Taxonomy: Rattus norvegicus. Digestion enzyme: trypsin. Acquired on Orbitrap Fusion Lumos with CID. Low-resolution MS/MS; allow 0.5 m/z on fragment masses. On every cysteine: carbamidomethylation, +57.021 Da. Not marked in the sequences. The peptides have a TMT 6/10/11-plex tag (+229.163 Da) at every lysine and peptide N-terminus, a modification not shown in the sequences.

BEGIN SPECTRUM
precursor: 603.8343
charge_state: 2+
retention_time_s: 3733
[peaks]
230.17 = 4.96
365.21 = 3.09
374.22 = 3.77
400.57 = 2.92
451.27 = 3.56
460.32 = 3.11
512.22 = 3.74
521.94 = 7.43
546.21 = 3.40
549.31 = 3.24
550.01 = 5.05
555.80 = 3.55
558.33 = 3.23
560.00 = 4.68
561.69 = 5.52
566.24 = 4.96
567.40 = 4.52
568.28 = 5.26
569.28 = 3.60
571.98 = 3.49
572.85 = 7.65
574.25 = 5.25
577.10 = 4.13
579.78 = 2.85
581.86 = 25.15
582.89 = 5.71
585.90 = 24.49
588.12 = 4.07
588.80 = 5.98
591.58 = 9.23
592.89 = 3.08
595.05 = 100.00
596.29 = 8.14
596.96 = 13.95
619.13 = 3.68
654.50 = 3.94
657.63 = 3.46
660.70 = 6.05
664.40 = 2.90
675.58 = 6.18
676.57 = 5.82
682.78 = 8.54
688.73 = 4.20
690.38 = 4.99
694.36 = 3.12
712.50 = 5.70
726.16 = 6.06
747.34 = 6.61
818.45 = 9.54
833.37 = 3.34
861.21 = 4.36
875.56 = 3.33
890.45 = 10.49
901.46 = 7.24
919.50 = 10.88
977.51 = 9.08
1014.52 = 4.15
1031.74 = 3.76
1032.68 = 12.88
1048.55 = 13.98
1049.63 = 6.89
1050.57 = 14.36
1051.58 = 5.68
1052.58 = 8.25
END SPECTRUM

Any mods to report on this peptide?
Nope.

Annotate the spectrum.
[(460.32, "y4"), (833.37, "y9"), (890.45, "y10"), (374.22, "b2"), (690.38, "b6"), (747.34, "b7"), (818.45, "b8"), (919.50, "b9"), (1032.68, "b10"), (901.46, "b9-H2O"), (1014.52, "b10-H2O"), (595.05, "parent-H2O^2+")]

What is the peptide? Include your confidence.
SGTGSAGATIR [almost certain]

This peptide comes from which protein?
Phosphoglucomutase-1 (Pgm1, P38652), residues 505 to 515.

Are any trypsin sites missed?
Count: 0.

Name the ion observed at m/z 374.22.
The annotation at m/z 374.22 is b2, which stands for the first 2 residues (SG), charge 1+.